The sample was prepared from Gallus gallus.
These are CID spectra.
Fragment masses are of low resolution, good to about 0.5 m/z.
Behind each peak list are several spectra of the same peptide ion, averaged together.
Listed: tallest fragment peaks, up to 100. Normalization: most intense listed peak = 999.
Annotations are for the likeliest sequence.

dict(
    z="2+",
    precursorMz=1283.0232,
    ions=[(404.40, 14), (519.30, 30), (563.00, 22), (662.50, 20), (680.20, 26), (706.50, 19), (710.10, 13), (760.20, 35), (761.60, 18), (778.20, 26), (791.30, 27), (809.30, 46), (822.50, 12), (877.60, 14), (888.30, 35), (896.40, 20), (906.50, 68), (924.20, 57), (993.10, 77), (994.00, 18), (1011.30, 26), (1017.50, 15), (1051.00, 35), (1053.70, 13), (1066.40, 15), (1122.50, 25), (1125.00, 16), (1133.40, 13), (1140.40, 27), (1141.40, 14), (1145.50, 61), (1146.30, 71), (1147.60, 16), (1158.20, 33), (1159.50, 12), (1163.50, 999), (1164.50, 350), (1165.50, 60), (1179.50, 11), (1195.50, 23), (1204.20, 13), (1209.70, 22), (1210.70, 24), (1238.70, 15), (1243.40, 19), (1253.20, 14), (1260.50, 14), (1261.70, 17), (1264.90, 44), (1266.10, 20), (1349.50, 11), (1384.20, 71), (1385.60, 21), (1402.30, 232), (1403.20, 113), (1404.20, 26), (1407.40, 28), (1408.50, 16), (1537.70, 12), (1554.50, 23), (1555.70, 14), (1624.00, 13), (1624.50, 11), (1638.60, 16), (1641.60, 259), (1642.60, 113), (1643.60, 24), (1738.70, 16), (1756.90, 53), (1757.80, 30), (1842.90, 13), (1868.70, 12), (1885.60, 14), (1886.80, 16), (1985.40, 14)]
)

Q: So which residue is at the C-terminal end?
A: It is lysine (K).

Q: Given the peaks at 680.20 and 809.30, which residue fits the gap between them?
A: With a residue mass of 129.04, glutamate (E) matches the gap of 129.10.

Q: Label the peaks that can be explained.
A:
y4 519.30
y8 906.50
y10 1163.50
y12 1407.40
y13 1554.50
y14 1641.60
y15 1756.90
b6 680.20
b7 809.30
b8 924.20
b9 1011.30
b10 1158.20
b12 1402.30
y8-H2O 888.30
y10-NH3 1146.30
b5-H2O 563.00
b7-H2O 791.30
b10-H2O 1140.40
b10-H2O iso1 1141.40
y10 iso1 1164.50
b12 iso1 1403.20
y12 iso1 1408.50
y13 iso1 1555.70
y14 iso1 1642.60
y15 iso1 1757.80

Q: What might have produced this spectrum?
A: ASC[Carbamidomethyl]FDVEDSFEDPC[Carbamidomethyl]SNSVDKEK
Confidence: confident

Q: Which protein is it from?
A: Mucin-5B (MUC5B, Q98UI9), residues 567 to 588.